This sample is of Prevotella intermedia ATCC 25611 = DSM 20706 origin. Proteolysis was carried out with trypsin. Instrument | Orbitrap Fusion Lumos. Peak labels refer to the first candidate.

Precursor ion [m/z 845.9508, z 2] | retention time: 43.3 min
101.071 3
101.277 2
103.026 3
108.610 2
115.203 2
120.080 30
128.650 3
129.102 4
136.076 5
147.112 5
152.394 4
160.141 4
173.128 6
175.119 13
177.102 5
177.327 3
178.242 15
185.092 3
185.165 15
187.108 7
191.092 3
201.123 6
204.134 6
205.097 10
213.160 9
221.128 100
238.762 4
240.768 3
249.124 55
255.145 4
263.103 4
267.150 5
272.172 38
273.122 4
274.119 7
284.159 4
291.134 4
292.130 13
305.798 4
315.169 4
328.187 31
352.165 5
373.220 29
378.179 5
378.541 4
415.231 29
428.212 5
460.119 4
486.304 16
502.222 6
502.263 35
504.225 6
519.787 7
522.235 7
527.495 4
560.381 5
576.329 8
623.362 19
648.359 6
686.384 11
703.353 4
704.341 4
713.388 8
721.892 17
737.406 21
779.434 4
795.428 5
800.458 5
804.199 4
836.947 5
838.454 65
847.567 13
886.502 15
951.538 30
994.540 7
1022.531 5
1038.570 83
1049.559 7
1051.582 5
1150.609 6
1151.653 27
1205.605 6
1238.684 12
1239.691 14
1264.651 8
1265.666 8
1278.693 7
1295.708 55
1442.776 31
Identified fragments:
175.119	y1
272.172	y2
373.220	y3
486.304	y4
623.362	y5
737.406	y6
838.454	y7
951.538	y8
1038.570	y9
519.787	y9(2+)
1151.653	y10
576.329	y10(2+)
1238.684	y11
1295.708	y12
648.359	y12(2+)
1442.776	y13
721.892	y13(2+)
795.428	y14(2+)
249.124	b2
1205.605	b11
255.145	y2-NH3
378.179	b3-H2O
522.235	b5-H2O
221.128	a2
836.947	precursor-H2O(2+)
173.128	int SL-CO
177.102	int FG-CO
201.123	int SL
205.097	int FG
274.119	int FGS-H2O
292.130	int FGS
352.165	int FFG
120.080	imm(F)
1239.691	y11 iso1
Top candidate: TFFGSLSITNHLTPR
Probability: 99%
Modifications: none
Intensity explained: 67%
Neutral mass: 1689.887 Da
Probable second peptide in the scan: VLDVNTYSLAISPNGK, charge 2, m/z 845.96; its peaks: y1 147.112, y2 204.134, b2 213.160, b3 328.187, y4 415.231, y5 502.263, y7 686.384, y9 886.502, y10 1049.559, y11 1150.609, y12 1264.651